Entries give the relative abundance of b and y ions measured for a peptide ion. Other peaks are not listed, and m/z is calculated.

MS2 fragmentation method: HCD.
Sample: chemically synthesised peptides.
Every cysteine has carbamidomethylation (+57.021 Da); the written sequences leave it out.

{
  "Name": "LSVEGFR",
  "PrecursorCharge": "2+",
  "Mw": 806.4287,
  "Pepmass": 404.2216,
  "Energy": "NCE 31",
  "moz": [175.119,201.123,304.164,322.187,379.209,508.251,607.320,694.352],
  "abundance": [1801,2800,100,200,4500,5698,6699,10000],
  "ion": ["y1","b2","y5²⁺","y2","y3","y4","y5","y6"]
}

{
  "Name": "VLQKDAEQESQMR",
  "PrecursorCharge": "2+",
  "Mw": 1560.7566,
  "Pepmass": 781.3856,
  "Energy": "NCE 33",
  "moz": [175.119,213.160,306.159,341.218,434.218,521.250,584.340,611.280,650.293,655.377,675.309,731.851,778.351,784.420,907.394,978.431,1093.458,1221.553,1349.611],
  "abundance": [1351,2433,540,1621,540,2162,811,4595,1892,540,2433,2162,3242,540,2703,5137,10000,5947,2433],
  "ion": ["y1","b2","y2","b3","y3","y4","b5","y10²⁺","y5","b6","y11²⁺","y12²⁺","y6","b7","y7","y8","y9","y10","y11"]
}

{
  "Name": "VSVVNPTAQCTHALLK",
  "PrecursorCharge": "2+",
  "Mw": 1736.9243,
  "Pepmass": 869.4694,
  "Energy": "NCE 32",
  "moz": [147.113,187.108,260.197,286.176,373.281,385.245,444.318,499.287,581.377,620.329,677.351,682.425,819.935,842.455,970.514,1041.551,1142.599,1239.651,1353.694,1452.763,1478.742],
  "abundance": [1100,2000,900,3000,300,900,400,300,900,3401,1200,700,400,1200,1300,1600,1400,10000,3401,700,400],
  "ion": ["y1","b2","y2","b3","y3","b4","y4","b5","y5","y11²⁺","y12²⁺","y6","y15²⁺","y7","y8","y9","y10","y11","y12","y13","b14"]
}

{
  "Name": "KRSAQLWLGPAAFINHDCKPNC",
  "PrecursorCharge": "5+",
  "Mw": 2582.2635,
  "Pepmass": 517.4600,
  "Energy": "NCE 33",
  "moz": [179.048,191.115,285.203,290.836,293.091,342.711,390.144,427.247,435.751,465.681,492.293,515.231,520.804,522.703,569.330,571.331,579.245,604.849,640.367,652.779,678.270,684.415,688.298,723.816,772.343,793.297,800.853,930.356,1040.600,1044.399],
  "abundance": [10000,1000,100,200,600,500,3301,300,2000,1000,800,1500,8701,2000,300,400,2100,1100,600,2800,700,800,3301,2100,900,800,300,600,200,600],
  "ion": ["y1","b5³⁺","b2","b7³⁺","y2","b6²⁺","y3","b12³⁺","b7²⁺","y7²⁺","b8²⁺","y13³⁺","b9²⁺","y8²⁺","b10²⁺","b5","y9²⁺","b11²⁺","b12²⁺","y10²⁺","y5","b6","y11²⁺","y12²⁺","y13²⁺","y6","y14²⁺","y7","b9","y8"]
}

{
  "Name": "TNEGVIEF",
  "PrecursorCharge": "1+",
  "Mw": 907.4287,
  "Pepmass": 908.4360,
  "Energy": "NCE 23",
  "moz": [216.098,295.129,345.140,402.162,408.213,501.230,564.303,614.314,693.345,743.357],
  "abundance": [500,600,900,1600,1000,10000,700,7700,1500,6001],
  "ion": ["b2","y2","b3","b4","y3","b5","y5","b6","y6","b7"]
}

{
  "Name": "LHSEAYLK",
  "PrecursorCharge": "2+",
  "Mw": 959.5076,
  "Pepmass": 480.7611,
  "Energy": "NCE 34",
  "moz": [147.113,251.150,260.197,338.182,423.260,424.219,467.225,494.297,538.262,623.340,701.325,710.372,847.431],
  "abundance": [5898,9199,3101,800,1400,10000,600,1600,2300,1100,3701,9399,1000],
  "ion": ["y1","b2","y2","b3","y3","y7²⁺","b4","y4","b5","y5","b6","y6","y7"]
}

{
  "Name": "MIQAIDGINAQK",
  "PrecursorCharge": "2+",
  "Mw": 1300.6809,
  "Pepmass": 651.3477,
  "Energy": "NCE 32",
  "moz": [147.113,245.132,275.171,346.208,373.190,429.738,444.228,460.251,557.312,573.336,585.828,630.357,729.360,745.384,842.444,858.468,929.505,1057.564,1170.648],
  "abundance": [2800,3899,1400,2000,6299,200,4199,4600,400,500,100,6401,400,10000,200,6299,8599,5098,300],
  "ion": ["y1","b2","y2","y3","b3","y8²⁺","b4","y4","b5","y5","y11²⁺","y6","b7","y7","b8","y8","y9","y10","y11"]
}

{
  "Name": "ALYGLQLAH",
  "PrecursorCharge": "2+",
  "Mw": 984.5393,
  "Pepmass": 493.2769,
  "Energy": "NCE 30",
  "moz": [156.077,185.128,227.114,291.174,340.198,348.192,401.216,405.213,457.758,468.257,518.297,581.341,638.362,646.356,759.440,801.425,914.509],
  "abundance": [3601,5200,3301,700,2500,300,4299,900,200,2200,300,2400,9302,1300,400,10000,200],
  "ion": ["y1","b2","y2","y5²⁺","y3","b3","y7²⁺","b4","y8²⁺","y4","b5","y5","y6","b6","b7","y7","y8"]
}

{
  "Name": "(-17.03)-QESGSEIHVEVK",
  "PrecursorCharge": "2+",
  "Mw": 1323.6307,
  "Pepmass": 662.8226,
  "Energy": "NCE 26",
  "moz": [147.113,241.082,246.181,328.114,362.721,375.224,385.135,427.243,470.759,472.167,474.292,499.269,540.236,542.785,601.210,607.307,611.351,714.294,724.435,851.353,853.478,940.510,950.421,997.531,1079.464,1084.563,1178.532],
  "abundance": [5400,800,9399,1100,200,4600,2200,400,1700,2100,4600,2900,200,7002,2200,200,10000,700,4500,3301,2400,1200,2500,900,5801,500,3201],
  "ion": ["y1","b2","y2","b3","y6²⁺","y3","b4","y7²⁺","y8²⁺","b5","y4","y9²⁺","b10²⁺","y10²⁺","b6","y11²⁺","y5","b7","y6","b8","y7","y8","b9","y9","b10","y10","b11"]
}

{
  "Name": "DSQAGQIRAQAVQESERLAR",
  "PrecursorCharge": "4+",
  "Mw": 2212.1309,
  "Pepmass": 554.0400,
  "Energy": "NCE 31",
  "moz": [175.119,203.066,258.174,331.125,366.212,402.162,494.762,505.278,542.973,544.296,579.815,585.659,604.666,628.345,671.031,679.363],
  "abundance": [200,500,100,400,200,300,300,600,1100,100,300,600,7700,10000,3101,200],
  "ion": ["y1","b2","y4²⁺","b3","y6²⁺","b4","y8²⁺","y13³⁺","y14³⁺","y9²⁺","y10²⁺","y15³⁺","y16³⁺","y17³⁺","y18³⁺","y12²⁺"]
}

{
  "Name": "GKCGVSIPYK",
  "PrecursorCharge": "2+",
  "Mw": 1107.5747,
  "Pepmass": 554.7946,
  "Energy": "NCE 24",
  "moz": [147.113,186.124,310.176,346.154,400.210,407.229,462.236,502.244,520.313,526.284,589.276,607.345,702.360,706.413,763.435,923.466,962.476],
  "abundance": [1400,5601,500,2000,600,6699,1000,1300,400,1100,300,1801,2600,700,4199,10000,1100],
  "ion": ["y1","b2","y2","b3","b8²⁺","y3","y8²⁺","b5","y4","y9²⁺","b6","y5","b7","y6","y7","y8","b9"]
}

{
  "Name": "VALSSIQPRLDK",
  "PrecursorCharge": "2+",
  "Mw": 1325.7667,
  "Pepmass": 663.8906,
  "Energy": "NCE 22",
  "moz": [147.113,171.113,262.140,284.197,371.229,458.261,478.780,522.296,571.345,578.838,590.838,614.356,628.378,699.404,756.436,869.520,956.552,1043.584,1065.641,1156.668,1180.668],
  "abundance": [2500,2600,400,1700,1400,1000,500,2200,1100,10000,600,3799,8198,2100,4199,2000,3301,4600,400,1400,1700],
  "ion": ["y1","b2","y2","b3","b4","b5","y8²⁺","y9²⁺","b6","y10²⁺","b11²⁺","y11²⁺","y5","b7","y6","y7","y8","y9","b10","y10","b11"]
}

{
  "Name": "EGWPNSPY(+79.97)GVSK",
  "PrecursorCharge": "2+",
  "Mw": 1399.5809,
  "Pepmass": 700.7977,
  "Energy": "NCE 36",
  "moz": [147.113,187.071,234.145,365.662,373.151,390.235,470.203,514.726,633.264,730.317,817.349,931.392,1028.445],
  "abundance": [4199,500,3101,900,800,2300,200,3501,1200,10000,8198,3899,7598],
  "ion": ["y1","b2","y2","y6²⁺","b3","y4","b4","y9²⁺","y5","y6","y7","y8","y9"]
}

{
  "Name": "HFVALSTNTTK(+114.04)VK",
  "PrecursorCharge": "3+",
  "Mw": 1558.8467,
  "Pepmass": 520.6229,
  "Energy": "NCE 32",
  "moz": [147.113,246.181,285.135,328.182,384.203,455.240,486.251,488.319,568.324,589.367,638.367,655.356,690.414,756.404,804.457,870.447,905.505,992.537],
  "abundance": [2600,1500,3601,500,2600,10000,500,3000,6602,5498,1400,2100,4600,1100,3601,600,900,500],
  "ion": ["y1","y2","b2","b6²⁺","b3","b4","b9²⁺","y3","b5","y4","y11²⁺","b6","y5","b7","y6","b8","y7","y8"]
}